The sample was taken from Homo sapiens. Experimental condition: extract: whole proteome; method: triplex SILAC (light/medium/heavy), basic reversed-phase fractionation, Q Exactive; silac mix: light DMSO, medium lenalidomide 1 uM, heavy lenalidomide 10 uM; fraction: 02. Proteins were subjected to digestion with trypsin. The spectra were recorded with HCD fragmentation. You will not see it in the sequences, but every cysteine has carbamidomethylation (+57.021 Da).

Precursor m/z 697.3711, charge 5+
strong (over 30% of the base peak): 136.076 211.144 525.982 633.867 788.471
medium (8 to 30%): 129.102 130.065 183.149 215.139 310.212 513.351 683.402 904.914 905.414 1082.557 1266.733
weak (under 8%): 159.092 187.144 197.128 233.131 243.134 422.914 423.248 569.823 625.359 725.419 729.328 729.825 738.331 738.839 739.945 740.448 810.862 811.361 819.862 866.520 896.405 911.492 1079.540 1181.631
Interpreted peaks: 129.102 [y1-H2O], 136.076 [Y immonium], 159.092 [W immonium], 183.149 [internal-PI-CO], 197.128 [internal-VP], 211.144 [internal-PI], 215.139 [a2], 243.134 [b2], 310.212 [internal-VPI], 422.914 [y11(3+)], 423.248 [y11(3+) M+1], 513.351 [y4], 525.982 [y14(3+)], 625.359 [y11-NH3(2+)], 633.867 [y11(2+)], 683.402 [y12(2+)], 729.328 [b12-H2O(2+)], 729.825 [b12-NH3(2+)], 738.331 [b12(2+)], 738.839 [b12(2+) M+1], 739.945 [y13(2+)], 740.448 [y13(2+) M+1], 788.471 [y14(2+)], 810.862 [b13-H2O(2+)], 811.361 [b13-H2O(2+) M+1], 819.862 [b13(2+)], 866.520 [y16(2+)], 896.405 [b15-NH3(2+)], 904.914 [b15(2+)], 905.414 [b15(2+) M+1], 1266.733 [y11]
Proposed peptides:
1. IENESDMIRNWSYLGVPIVPQSQQGKPLRK 90%
Molecular formula: C154H248N44O46S; Calculated mass: 3481.8140 Da; Backbone bonds with an ion: 10 of 29